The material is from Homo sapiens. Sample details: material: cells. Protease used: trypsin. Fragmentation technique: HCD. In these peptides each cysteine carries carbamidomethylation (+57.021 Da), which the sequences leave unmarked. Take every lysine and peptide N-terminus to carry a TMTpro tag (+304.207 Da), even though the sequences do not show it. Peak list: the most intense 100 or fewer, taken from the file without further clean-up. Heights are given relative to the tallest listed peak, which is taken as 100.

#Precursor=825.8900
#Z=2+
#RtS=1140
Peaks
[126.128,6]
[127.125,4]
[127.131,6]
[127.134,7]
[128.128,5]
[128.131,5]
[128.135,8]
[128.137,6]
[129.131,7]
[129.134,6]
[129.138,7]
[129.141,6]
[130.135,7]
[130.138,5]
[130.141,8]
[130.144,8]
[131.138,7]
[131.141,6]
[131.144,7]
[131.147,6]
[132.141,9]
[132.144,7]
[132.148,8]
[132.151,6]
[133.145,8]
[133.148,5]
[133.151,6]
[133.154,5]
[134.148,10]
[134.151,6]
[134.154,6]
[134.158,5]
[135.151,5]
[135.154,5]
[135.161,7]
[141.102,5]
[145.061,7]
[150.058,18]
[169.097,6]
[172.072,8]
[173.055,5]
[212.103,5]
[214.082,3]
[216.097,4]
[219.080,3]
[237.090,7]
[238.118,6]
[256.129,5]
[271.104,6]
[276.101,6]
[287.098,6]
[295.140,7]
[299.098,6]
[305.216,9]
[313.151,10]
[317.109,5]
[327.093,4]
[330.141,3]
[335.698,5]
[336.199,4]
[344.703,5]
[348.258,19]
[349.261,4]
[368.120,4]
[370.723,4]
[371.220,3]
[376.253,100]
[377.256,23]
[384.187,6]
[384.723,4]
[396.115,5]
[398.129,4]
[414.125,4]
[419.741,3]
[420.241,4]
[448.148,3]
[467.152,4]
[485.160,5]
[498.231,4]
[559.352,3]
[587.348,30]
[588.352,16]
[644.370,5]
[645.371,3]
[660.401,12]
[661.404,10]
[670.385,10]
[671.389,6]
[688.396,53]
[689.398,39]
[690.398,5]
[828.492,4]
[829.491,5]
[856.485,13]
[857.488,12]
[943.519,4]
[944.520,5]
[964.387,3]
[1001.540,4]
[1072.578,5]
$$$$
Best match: APNTPASGANGDGSM
Conf.: 0.99
Mods: only the fixed ones; Elemental formula: C60[13C]7H108N18[15N]2O26S; Bond coverage: 7 of 14; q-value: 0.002; Peptide ends: one end was not made by the enzyme; Order not fixed by the main ion series: P2-N3, P5-A6, G8-G13
Peak labels:
150.058 → y1
237.090 → y2
376.253 → b1
587.348 → b3
688.396 → b4
856.485 → b6
943.519 → b7
219.080 → y2-18
276.101 → y3-18
448.148 → y5-18
670.385 → b4-18
348.258 → a1
559.352 → a3
660.401 → a4
828.492 → a6
141.102 → int PA-28
145.061 → int SG
169.097 → int PA
172.072 → int NG
173.055 → int GD
212.103 → int PN
216.097 → int NT
238.118 → int PAS-18
256.129 → int PAS
287.098 → int NGD
295.140 → int PNT-18
313.151 → int PNT
317.109 → int GDGS
330.141 → int SGAN
384.187 → int NTPA
498.231 → int PASGAN
305.216 → cleaved tag
126.128 → tag reporter
127.125 → tag reporter
127.131 → tag reporter
127.134 → tag reporter
128.128 → tag reporter
128.131 → tag reporter
128.135 → tag reporter
128.137 → tag reporter
129.131 → tag reporter
129.134 → tag reporter
129.138 → tag reporter
129.141 → tag reporter
130.135 → tag reporter
130.138 → tag reporter
130.141 → tag reporter
130.144 → tag reporter
131.138 → tag reporter
131.141 → tag reporter
131.144 → tag reporter
131.147 → tag reporter
132.141 → tag reporter
132.144 → tag reporter
132.148 → tag reporter
132.151 → tag reporter
133.145 → tag reporter
133.148 → tag reporter
133.151 → tag reporter
133.154 → tag reporter
134.148 → tag reporter
134.151 → tag reporter
134.154 → tag reporter
134.158 → tag reporter
135.151 → tag reporter
135.154 → tag reporter
135.161 → tag reporter
349.261 → a1 13C
377.256 → b1 13C
588.352 → b3 13C
661.404 → a4 13C
671.389 → b4-18 13C
689.398 → b4 13C
690.398 → b4 13C2
857.488 → b6 13C
944.520 → b7 13C